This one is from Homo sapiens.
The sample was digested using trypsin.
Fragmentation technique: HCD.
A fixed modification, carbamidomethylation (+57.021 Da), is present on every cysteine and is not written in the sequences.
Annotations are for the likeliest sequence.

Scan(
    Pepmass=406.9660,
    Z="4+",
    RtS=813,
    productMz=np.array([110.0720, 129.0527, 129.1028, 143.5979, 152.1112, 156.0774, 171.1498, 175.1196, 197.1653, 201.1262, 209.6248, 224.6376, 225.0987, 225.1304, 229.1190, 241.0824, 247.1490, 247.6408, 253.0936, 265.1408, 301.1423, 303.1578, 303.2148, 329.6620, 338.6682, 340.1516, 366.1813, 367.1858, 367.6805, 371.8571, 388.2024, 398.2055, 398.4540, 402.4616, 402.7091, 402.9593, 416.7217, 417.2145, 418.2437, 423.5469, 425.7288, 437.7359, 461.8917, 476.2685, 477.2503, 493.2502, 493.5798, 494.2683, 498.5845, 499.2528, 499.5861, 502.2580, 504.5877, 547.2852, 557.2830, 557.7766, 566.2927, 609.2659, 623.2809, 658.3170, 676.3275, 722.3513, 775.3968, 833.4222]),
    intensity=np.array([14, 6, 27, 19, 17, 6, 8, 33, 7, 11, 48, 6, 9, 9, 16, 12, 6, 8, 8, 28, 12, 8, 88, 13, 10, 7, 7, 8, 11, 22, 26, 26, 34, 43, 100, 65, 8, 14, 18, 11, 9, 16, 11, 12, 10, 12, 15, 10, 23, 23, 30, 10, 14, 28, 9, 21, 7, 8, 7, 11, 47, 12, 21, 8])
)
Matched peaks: y1 at 175.1196, y2 at 303.2148, y2²⁺ at 152.1112, y3 at 418.2437, y3²⁺ at 209.6248, y4 at 547.2852, y5 at 676.3275, y5²⁺ at 338.6682, y6 at 775.3968, y6²⁺ at 388.2024, y7²⁺ at 437.7359, y8²⁺ at 502.2580, y9²⁺ at 566.2927, y10³⁺ at 423.5469, y11³⁺ at 461.8917, y12³⁺ at 499.5861, b4²⁺ at 247.6408, b7²⁺ at 425.7288, y2-NH3²⁺ at 143.5979, y4-H2O²⁺ at 265.1408, y5-H2O at 658.3170, y5-H2O²⁺ at 329.6620, y8-H2O²⁺ at 493.2502, y9-H2O²⁺ at 557.2830, y9-NH3²⁺ at 557.7766, b4-H2O at 476.2685, b4-NH3 at 477.2503, b5-NH3²⁺ at 303.1578, b6-H2O²⁺ at 367.1858, b6-NH3²⁺ at 367.6805, b7-NH3 at 833.4222, b7-H2O²⁺ at 416.7217, b7-NH3²⁺ at 417.2145, precursor-H2O⁴⁺ at 402.4616, precursor-NH3⁴⁺ at 402.7091, LN(deam)-CO internal at 201.1262, N(deam)H-CO internal at 225.0987, LN(deam) internal at 229.1190, N(deam)H internal at 253.0936, LN(deam)H internal at 366.1813, imm(H) at 110.0720, precursor-NH3⁴⁺ isotope at 402.9593
Rank 1: KLN(deam)HQEVVEEDKR
Match probability: 0.95
PTMs: deamidation on N3; Formula: C68H113N21O25; Precursor error: +8.1 ppm; Cleavages seen: 12 of 12; Organism: Homo sapiens; Observed mass: 1623.835 Da